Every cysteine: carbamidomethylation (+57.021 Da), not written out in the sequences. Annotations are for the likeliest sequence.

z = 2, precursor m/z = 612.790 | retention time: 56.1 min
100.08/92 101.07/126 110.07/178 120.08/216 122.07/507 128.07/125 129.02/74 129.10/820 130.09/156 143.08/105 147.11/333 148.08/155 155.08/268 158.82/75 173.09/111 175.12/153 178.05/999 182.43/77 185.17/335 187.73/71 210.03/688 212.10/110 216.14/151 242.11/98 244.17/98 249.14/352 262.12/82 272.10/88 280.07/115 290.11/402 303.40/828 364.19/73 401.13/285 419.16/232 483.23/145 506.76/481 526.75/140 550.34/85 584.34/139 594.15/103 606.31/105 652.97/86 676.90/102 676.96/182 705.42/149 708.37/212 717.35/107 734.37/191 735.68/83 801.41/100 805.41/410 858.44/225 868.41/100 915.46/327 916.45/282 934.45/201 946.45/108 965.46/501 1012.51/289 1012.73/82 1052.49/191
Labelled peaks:
m/z 965.46: y7
m/z 155.08: b2-18
m/z 120.08: imm F
m/z 708.37: y5
m/z 1052.49: y8
m/z 175.12: y1
m/z 483.23: y7^2+
m/z 526.75: y8^2+
m/z 173.09: b2
m/z 868.41: y6
m/z 242.11: b3-18
Candidate: ATSPCEEFKR, 0.99
PTMs: only the fixed ones; Calculated mass: 1223.5605 Da; Intensity explained: 16%; Bonds covered: 5 of 9; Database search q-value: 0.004; Order taken from the database: A1-T2, E6-K9

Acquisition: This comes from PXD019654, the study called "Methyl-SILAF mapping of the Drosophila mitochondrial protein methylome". This sample is of Drosophila melanogaster origin. Cleavage enzyme: trypsin. Fragmentation = HCD.